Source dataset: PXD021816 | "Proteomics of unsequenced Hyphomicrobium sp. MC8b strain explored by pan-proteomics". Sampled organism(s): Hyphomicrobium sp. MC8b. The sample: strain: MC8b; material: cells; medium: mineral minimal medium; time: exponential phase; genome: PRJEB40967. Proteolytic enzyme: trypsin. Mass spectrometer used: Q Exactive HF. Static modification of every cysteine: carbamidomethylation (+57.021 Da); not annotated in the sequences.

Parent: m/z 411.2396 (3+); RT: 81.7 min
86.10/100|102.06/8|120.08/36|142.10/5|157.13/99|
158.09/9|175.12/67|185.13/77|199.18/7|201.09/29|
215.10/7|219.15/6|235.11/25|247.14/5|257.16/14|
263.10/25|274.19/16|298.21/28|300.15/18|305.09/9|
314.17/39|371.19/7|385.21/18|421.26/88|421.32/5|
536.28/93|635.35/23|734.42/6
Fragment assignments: y1 175.12 | y2 274.19 | y3 421.26 | y4 536.28 | y5 635.35 | y6 734.42 | b2 185.13 | b3 298.21 | y1-NH3 158.09 | y2-NH3 257.16 | a2 157.13 | internal-AE 201.09 | internal-VD 215.10 | internal-FV-CO 219.15 | internal-DF-CO 235.11 | internal-FV 247.14 | internal-DF 263.10 | internal-AEV 300.15 | internal-LAE 314.17 | imm(L/I) 86.10 | imm(E) 102.06 | imm(F) 120.08
Leading candidate: AILAEVVDFVR
Confidence in the match: confident, 99%
Chemical formula: C57H94N14O16 | Calculated monoisotopic mass: 1230.6972 Da | Mass error: -0.2 ppm | Explained intensity: 94% | Neutral mass: 1230.697 Da